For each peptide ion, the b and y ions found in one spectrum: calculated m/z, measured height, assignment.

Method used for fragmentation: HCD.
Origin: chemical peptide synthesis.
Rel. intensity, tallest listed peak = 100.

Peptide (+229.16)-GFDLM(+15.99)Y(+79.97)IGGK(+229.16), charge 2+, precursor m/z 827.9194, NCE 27
287.192(9) [b1]
376.276(11) [y1]
433.297(12) [y2]
434.260(13) [b2]
490.319(29) [y3]
549.287(100) [b3]
603.403(11) [y4]
662.371(16) [b4]
809.406(9) [b5]
846.432(10) [y5]
993.468(5) [y6]
1052.436(5) [b6]
1106.552(36) [y7]
1165.520(11) [b7]
1221.579(6) [y8]
1222.542(5) [b8]
1279.563(3) [b9]

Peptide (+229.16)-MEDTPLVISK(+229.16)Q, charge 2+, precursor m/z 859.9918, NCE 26
361.211(11) [b1]
490.253(11) [b2]
504.334(6) [y2]
591.366(24) [y3]
605.280(100) [b3]
704.450(23) [y4]
706.328(40) [b4]
786.957(71) [b10^2]
803.519(8) [y5]
916.465(15) [b6]
1013.656(55) [y7]
1015.533(30) [b7]
1114.703(96) [y8]
1128.617(23) [b8]
1215.649(8) [b9]
1229.730(19) [y9]
1358.773(19) [y10]

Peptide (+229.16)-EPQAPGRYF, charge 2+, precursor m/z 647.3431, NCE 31
166.086(5) [y1]
329.150(4) [y2]
359.213(49) [b1]
456.266(2) [b2]
468.240(5) [y8^2]
483.272(30) [b7^2]
564.804(11) [b8^2]
584.324(12) [b3]
639.325(17) [y5]
655.361(36) [b4]
710.362(9) [y6]
752.414(2) [b5]
809.435(3) [b6]
838.421(3) [y7]
935.473(100) [y8]

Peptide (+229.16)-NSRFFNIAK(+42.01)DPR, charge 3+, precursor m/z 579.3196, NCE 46
175.119(58) [y1]
272.172(100) [y2]
294.177(4) [b3^2]
344.213(4) [b1]
431.245(3) [b2]
441.245(1) [b5^2]
498.267(9) [b6^2]
554.809(3) [b7^2]
590.327(1) [b8^2]
675.380(1) [b9^2]
995.526(3) [b6]

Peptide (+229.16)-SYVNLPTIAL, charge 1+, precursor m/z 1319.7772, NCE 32
317.202(9) [b1]
480.266(22) [b2]
514.324(6) [y5]
579.334(28) [b3]
627.408(1) [y6]
693.377(100) [b4]
806.461(70) [b5]
903.514(3) [b6]
1004.561(11) [b7]
1117.646(7) [b8]
1188.683(5) [b9]

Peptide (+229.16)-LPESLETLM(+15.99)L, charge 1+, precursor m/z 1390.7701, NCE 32
279.137(7) [y2]
343.254(100) [b1]
440.307(6) [b2]
569.350(36) [b3]
656.382(37) [b4]
735.396(3) [y6]
769.466(38) [b5]
898.508(78) [b6]
999.556(68) [b7]
1048.523(17) [y9]
1112.640(57) [b8]
1259.675(15) [b9]

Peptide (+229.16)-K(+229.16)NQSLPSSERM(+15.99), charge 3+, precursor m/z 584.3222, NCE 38
166.053(23) [y1]
294.218(9) [b1^2]
351.239(9) [b2^2]
361.661(5) [y6^2]
415.268(41) [b3^2]
458.784(95) [b4^2]
515.326(100) [b5^2]
563.853(5) [b6^2]
607.369(18) [b7^2]
650.885(14) [b8^2]
715.406(36) [b9^2]
722.314(23) [y6]
1029.646(9) [b5]

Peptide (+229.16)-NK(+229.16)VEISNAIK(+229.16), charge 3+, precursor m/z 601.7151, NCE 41
344.213(14) [b1]
351.239(28) [b2^2]
376.276(78) [y1]
400.773(15) [b3^2]
465.295(100) [b4^2]
489.360(31) [y2]
521.837(16) [b5^2]
560.397(16) [y3]
565.353(26) [b6^2]
622.374(49) [b7^2]
657.893(25) [b8^2]
674.440(16) [y4]
701.471(8) [b2]
714.435(4) [b9^2]
730.466(6) [y9^2]
761.472(34) [y5]
800.539(6) [b3]
874.556(11) [y6]
929.582(15) [b4]
1003.599(11) [y7]
1042.666(6) [b5]
1102.667(5) [y8]
1243.741(11) [b7]
1314.778(5) [b8]

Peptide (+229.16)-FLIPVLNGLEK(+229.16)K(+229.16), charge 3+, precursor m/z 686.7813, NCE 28
367.270(13) [y2^2]
376.276(11) [y1]
377.239(14) [b1]
431.792(7) [y3^2]
490.323(17) [b2]
516.845(13) [y5^2]
573.866(9) [y6^2]
603.407(53) [b3]
630.408(6) [y7^2]
679.942(3) [y8^2]
728.469(100) [y9^2]
733.534(5) [y2]
785.011(17) [y10^2]
799.528(5) [b5]
841.553(17) [y11^2]
842.034(20) [b11^2]
862.576(3) [y3]
912.612(3) [b6]
1325.803(3) [b10]

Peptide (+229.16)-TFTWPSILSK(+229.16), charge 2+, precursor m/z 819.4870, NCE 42
331.218(83) [b1]
376.276(49) [y1]
463.308(67) [y2]
478.286(75) [b2]
576.392(46) [y3]
579.334(100) [b3]
689.476(12) [y4]
765.413(28) [b4]
776.508(12) [y5]
862.466(1) [b5]
873.561(68) [y6]
949.498(10) [b6]
1059.640(8) [y7]
1062.582(3) [b7]
1160.688(3) [y8]
1175.666(2) [b8]
1307.756(2) [y9]

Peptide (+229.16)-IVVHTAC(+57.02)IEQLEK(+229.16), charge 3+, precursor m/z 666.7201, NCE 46
339.729(35) [b4^2]
343.254(32) [b1]
376.276(25) [y1]
390.252(23) [b5^2]
425.771(6) [b6^2]
442.323(70) [b2]
505.318(19) [y2]
505.786(4) [b7^2]
541.391(100) [b3]
618.402(11) [y3]
678.450(10) [b4]
746.461(4) [y4]
779.498(3) [b5]
850.535(2) [b6]
875.504(4) [y5]

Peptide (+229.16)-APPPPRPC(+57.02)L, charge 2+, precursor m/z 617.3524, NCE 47
292.133(13) [y2]
301.207(100) [b1]
370.200(8) [y6^2]
389.185(33) [y3]
398.260(32) [b2]
418.726(3) [y7^2]
642.339(15) [y5]
739.392(29) [y6]
836.445(22) [y7]
933.497(30) [y8]

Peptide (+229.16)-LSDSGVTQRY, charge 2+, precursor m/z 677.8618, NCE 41
182.081(7) [y1]
338.182(8) [y2]
343.254(25) [b1]
430.286(12) [b2]
466.241(6) [y3]
545.313(59) [b3]
567.289(6) [y4]
587.325(7) [b9^2]
632.345(20) [b4]
666.357(3) [y5]
689.367(100) [b5]
723.378(7) [y6]
788.435(42) [b6]
810.410(81) [y7]
889.483(15) [b7]
925.437(6) [y8]
1012.469(22) [y9]
1017.541(11) [b8]

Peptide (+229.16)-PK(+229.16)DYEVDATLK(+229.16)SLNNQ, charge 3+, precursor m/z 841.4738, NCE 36
147.076(13) [y1]
261.119(9) [y2]
342.744(5) [b2^2]
375.162(5) [y3]
400.258(100) [b3^2]
481.789(9) [b4^2]
546.310(54) [b5^2]
595.845(15) [b6^2]
653.358(75) [b7^2]
684.481(1) [b2]
688.877(18) [b8^2]
716.404(2) [y11^2]
739.401(16) [b9^2]
795.943(3) [b10^2]
799.508(10) [b3]
932.536(12) [y6]
962.571(2) [b4]
974.572(10) [b11^2]
1018.088(4) [b12^2]
1045.620(7) [y7]
1074.630(2) [b13^2]
1091.614(5) [b5]
1131.651(4) [b14^2]
1146.668(4) [y8]
1188.672(3) [b15^2]
1190.682(3) [b6]
1217.705(7) [y9]
1305.709(8) [b7]
1332.732(4) [y10]
1376.746(2) [b8]
1477.794(2) [b9]